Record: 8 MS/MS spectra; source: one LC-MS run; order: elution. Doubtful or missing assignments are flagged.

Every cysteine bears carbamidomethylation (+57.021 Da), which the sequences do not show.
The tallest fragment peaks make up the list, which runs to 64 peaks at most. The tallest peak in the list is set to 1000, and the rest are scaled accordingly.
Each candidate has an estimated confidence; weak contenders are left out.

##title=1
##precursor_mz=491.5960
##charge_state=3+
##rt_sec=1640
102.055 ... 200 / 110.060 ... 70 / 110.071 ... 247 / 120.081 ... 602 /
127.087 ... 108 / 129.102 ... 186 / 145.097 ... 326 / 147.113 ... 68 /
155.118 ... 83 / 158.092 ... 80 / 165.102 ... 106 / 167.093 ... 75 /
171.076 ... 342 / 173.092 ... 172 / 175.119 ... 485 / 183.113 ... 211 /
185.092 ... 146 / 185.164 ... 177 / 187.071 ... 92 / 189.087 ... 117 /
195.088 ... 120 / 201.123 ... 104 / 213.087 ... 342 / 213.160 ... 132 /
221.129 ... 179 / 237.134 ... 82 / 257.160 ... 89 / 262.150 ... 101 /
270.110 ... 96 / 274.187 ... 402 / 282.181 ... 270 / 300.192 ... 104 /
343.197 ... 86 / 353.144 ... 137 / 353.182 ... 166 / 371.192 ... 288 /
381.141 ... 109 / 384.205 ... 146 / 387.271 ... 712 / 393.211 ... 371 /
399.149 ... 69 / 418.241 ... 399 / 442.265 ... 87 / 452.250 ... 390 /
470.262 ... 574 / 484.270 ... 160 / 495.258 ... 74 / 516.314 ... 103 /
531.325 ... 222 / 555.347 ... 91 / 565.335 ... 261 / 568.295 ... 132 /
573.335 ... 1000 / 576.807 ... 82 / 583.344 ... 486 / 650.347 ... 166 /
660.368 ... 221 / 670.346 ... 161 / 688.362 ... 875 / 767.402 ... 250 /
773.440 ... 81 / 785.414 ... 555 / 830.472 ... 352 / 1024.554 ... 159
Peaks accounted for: 175.119 (y1); 262.150 (y2); 418.241 (y4); 531.325 (y5); 660.368 (y6); 830.472 (y8); 484.270 (y9++); 1024.554 (y10); 576.807 (y11++); 650.347 (y12++); 173.092 (b2); 158.092 (y1-NH3); 257.160 (y5-H2O++); 568.295 (y11-NH3++); 145.097 (a2); 102.055 (Imm-E); 110.071 (Imm-H); 120.081 (Imm-F)
Proposed sequence: ATFQGHGIELGVSR with an M+1 precursor [99%]

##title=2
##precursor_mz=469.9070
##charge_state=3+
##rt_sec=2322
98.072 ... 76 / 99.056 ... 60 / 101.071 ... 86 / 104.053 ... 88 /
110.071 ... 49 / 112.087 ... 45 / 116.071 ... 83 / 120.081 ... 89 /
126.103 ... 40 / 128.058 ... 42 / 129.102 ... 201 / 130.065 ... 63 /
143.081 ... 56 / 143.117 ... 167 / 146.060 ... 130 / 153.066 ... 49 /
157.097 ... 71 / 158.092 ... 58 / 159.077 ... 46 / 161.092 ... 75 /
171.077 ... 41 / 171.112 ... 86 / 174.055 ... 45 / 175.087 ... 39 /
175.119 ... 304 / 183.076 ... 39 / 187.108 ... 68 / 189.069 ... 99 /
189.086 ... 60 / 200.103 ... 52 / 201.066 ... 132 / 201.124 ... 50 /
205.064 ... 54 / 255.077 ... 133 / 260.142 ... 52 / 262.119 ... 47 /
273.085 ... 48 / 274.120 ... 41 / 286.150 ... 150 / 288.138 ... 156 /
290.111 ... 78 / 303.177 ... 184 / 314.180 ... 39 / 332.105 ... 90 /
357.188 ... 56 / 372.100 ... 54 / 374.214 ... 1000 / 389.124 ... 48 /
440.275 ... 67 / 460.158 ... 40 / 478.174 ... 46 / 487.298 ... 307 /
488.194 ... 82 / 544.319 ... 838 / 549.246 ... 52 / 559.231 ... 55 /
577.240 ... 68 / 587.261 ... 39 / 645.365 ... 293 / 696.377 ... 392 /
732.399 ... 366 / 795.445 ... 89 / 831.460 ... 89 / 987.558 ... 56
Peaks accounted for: 175.119 (y1); 303.177 (y2); 374.214 (y3); 487.298 (y4); 544.319 (y5); 645.365 (y6); 732.399 (y7); 831.460 (y8); 987.558 (y10); 290.111 (b2); 478.174 (b4); 577.240 (b5); 158.092 (y1-NH3); 286.150 (y2-NH3); 357.188 (y3-NH3); 314.180 (y6-H2O++); 460.158 (b4-H2O); 559.231 (b5-H2O); 262.119 (a2); 549.246 (a5); 129.102 (internal-GV-CO); 143.117 (internal-GL-CO); 157.097 (internal-GV); 159.077 (internal-TG); 161.092 (internal-ST-CO); 171.077 (internal-ST-H2O); 171.112 (internal-GL); 187.108 (internal-VS); 189.069 (internal-MG); 189.086 (internal-ST); 200.103 (internal-AQ); 288.138 (internal-MGV); 101.071 (Imm-Q); 104.053 (Imm-M); 112.087 (Imm-R-NH3)
Proposed sequence: AW(diox)MGVVSTGLAQR [85%]

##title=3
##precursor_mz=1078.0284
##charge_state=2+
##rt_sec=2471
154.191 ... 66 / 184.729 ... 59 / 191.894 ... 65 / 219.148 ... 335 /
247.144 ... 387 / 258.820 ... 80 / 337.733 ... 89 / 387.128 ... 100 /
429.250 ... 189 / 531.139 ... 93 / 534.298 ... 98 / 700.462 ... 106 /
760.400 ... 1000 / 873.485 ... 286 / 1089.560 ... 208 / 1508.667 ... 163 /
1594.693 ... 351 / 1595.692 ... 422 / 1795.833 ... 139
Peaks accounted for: 760.400 (y6); 873.485 (y7); 1089.560 (y9); 1594.693 (y13); 247.144 (b2); 429.250 (b4-H2O); 219.148 (a2); 1595.692 (y13 13C)
Proposed sequence: FVLSLSCEETDIPECVKK with an M+1 precursor [90%]

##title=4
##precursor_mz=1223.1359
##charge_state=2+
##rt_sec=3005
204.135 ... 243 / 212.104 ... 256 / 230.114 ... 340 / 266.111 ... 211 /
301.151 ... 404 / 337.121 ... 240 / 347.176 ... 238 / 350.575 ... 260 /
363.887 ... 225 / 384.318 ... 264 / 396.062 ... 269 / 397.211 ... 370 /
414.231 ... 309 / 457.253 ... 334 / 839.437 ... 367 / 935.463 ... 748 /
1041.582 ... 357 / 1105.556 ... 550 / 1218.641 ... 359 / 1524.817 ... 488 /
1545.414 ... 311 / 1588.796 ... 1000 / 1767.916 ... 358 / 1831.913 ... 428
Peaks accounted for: 204.135 (y2); 935.463 (y10); 1105.556 (y12); 1218.641 (y13); 1588.796 (y16); 230.114 (b2); 301.151 (b3); 414.231 (b4); 1524.817 (y16-CH4SO); 212.104 (b2-H2O); 397.211 (b4-NH3); 839.437 (b9-NH3)
Proposed sequence: QTAISIGANPSWLAVANTM(ox)GAGIGK with an M+1 precursor [60%]; QTAISIGAN(deam)PSWLAVANTM(ox)GAGIGK [25%]

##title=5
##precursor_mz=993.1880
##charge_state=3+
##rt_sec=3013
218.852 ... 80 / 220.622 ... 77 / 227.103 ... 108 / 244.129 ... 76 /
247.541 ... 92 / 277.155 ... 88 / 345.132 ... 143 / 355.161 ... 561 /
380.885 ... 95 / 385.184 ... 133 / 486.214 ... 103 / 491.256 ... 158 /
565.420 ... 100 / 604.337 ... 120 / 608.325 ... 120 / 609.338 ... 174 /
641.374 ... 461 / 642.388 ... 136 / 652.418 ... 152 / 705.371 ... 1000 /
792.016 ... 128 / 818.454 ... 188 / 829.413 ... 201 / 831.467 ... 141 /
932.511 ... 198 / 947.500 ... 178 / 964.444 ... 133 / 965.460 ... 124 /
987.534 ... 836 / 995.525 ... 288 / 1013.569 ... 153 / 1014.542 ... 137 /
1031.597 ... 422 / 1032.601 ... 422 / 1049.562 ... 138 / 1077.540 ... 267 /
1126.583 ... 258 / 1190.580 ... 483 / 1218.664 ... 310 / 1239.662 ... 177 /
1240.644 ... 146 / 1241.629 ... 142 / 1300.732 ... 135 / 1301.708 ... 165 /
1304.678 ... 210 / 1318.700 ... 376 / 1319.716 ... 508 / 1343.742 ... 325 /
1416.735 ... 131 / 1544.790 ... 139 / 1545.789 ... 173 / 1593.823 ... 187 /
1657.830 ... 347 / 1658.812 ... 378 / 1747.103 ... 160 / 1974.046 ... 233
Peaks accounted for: 608.325 (y5); 705.371 (y6); 818.454 (y7); 947.500 (y8); 1190.580 (y10); 1657.830 (y14); 829.413 (y14++); 491.256 (b5); 604.337 (b6); 831.467 (b8); 932.511 (b9); 1031.597 (b10); 609.338 (b11++); 1318.700 (b12); 1544.790 (b14); 641.374 (y6-CH4SO); 1126.583 (y10-CH4SO); 1239.662 (y11-CH4SO); 1593.823 (y14-CH4SO); 1013.569 (b10-H2O); 1014.542 (b10-NH3); 1301.708 (b12-NH3); 355.161 (internal-PEQ); 385.184 (internal-WTP); 1032.601 (b10 13C); 1545.789 (b14 13C)
Proposed sequence: KGGTFLLNTVWTPEQINEELPASM(ox)KR with an M+2 precursor [95%]

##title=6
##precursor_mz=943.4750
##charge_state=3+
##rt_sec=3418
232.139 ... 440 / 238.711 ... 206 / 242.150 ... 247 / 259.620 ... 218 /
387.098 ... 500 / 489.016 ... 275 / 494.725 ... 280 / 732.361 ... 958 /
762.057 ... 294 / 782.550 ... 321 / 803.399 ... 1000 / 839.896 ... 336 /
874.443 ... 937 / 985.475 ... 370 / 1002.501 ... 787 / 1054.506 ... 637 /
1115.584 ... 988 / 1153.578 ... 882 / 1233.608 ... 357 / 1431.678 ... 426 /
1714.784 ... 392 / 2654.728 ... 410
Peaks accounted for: 232.139 (y2); 732.361 (y7); 803.399 (y8); 874.443 (y9); 1002.501 (y10); 1115.584 (y11); 1431.678 (y14); 242.150 (b3); 1054.506 (b10); 1153.578 (b11); 985.475 (y10-NH3)
Proposed sequence: AGIKPEDVDEVLMGCVLQAAQGQ(deam)SVGR [45%]; AGIKPEDVDEVLMGCVLQAAQ(deam)GQSVGR [40%]

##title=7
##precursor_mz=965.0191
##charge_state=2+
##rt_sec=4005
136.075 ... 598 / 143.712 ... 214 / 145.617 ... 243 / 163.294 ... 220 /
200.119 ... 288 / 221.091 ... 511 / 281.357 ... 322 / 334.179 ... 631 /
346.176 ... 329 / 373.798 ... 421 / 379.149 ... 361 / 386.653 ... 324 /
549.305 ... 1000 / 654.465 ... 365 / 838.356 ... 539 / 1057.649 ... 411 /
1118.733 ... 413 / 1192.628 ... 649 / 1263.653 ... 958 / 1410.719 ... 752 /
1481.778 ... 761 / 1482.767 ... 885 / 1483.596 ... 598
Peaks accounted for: 549.305 (y5); 1192.628 (y11); 1263.653 (y12); 1410.719 (y13); 1481.778 (y14); 221.091 (b2); 334.179 (b3); 346.176 (internal-PFT); 136.075 (Imm-Y)
Proposed sequence: YGLIAFASSLDQIGPFTK with an M+1 precursor [90%]

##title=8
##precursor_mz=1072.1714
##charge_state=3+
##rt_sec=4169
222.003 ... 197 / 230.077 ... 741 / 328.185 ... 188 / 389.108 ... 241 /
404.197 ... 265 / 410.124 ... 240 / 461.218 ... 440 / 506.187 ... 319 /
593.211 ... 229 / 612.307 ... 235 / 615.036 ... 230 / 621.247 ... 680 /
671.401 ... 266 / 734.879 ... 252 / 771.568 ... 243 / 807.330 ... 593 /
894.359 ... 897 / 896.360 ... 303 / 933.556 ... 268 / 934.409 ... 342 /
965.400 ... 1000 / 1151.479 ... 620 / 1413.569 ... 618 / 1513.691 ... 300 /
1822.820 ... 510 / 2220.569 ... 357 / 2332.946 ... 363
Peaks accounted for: 404.197 (y3); 461.218 (y4); 621.247 (y5); 807.330 (y6); 894.359 (y7); 965.400 (y8); 1151.479 (y9); 1413.569 (y11); 230.077 (b2); 506.187 (b4); 934.409 (b8); 328.185 (internal-LVD)
Proposed sequence: DNFESEVLQSNKPVLVDFWASWCGPCK with an M+2 precursor [85%]

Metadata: Species listed for the study: Anaerostipes caccae and Pseudoramibacter alactolyticus. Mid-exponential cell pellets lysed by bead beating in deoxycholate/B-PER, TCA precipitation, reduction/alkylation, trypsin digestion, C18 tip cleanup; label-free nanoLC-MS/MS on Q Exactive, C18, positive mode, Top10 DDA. Recorded for this sample: material: cells; time: mid-exponential phase. Protein cleavage by trypsin. Acquisition: HCD on Q Exactive.